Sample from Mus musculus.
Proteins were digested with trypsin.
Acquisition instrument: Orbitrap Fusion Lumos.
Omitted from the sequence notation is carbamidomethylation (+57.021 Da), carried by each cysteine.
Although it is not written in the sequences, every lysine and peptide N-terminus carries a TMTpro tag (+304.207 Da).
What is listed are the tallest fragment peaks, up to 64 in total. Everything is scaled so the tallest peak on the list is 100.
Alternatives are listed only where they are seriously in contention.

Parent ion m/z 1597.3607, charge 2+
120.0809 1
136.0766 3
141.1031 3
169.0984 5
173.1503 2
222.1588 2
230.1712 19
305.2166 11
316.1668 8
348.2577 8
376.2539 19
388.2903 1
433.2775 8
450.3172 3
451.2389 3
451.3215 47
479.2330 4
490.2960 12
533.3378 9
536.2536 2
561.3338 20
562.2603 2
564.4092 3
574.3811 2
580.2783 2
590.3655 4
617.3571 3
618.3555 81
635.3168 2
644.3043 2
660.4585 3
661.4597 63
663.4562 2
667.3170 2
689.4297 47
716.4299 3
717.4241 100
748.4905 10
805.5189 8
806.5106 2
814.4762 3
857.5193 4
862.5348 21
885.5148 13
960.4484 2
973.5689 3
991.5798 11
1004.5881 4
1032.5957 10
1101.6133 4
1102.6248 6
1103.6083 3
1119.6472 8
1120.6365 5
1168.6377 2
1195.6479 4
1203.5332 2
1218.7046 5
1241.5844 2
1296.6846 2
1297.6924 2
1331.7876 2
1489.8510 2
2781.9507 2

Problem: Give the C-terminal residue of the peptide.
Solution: That is lysine (K).

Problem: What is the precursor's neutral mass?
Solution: Mass (neutral) 3192.707 Da, computed as (m/z − 1.00728) × 2.

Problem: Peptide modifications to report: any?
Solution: No, there is none to report.

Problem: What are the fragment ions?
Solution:
451.3215 → y1
564.4092 → y2
661.4597 → y3
748.4905 → y4
805.5189 → y5
862.5348 → y6
991.5798 → y7
1119.6472 → y8
1218.7046 → y9
1331.7876 → y10
1489.8510 → y12
376.2539 → b1
433.2775 → b2
490.2960 → b3
561.3338 → b4
618.3555 → b5
717.4241 → b6
814.4762 → b7
885.5148 → b8
1195.6479 → b10
1296.6846 → b11
973.5689 → y7-H2O
348.2577 → a1
533.3378 → a4
689.4297 → a6
857.5193 → a8
141.1031 → internal PA-CO
169.0984 → internal PA
316.1668 → internal PAF
479.2330 → internal PAFY
580.2783 → internal PAFYT
120.0809 → immonium F
136.0766 → immonium Y
305.2166 → intact tag
1297.6924 → b11 M+1

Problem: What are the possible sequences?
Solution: AGGAGVPAFYTSTGYGTLVQEGGSPIK 99%

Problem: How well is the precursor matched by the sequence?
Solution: m/z calculated: 1597.3549. Resulting error: +3.6 ppm.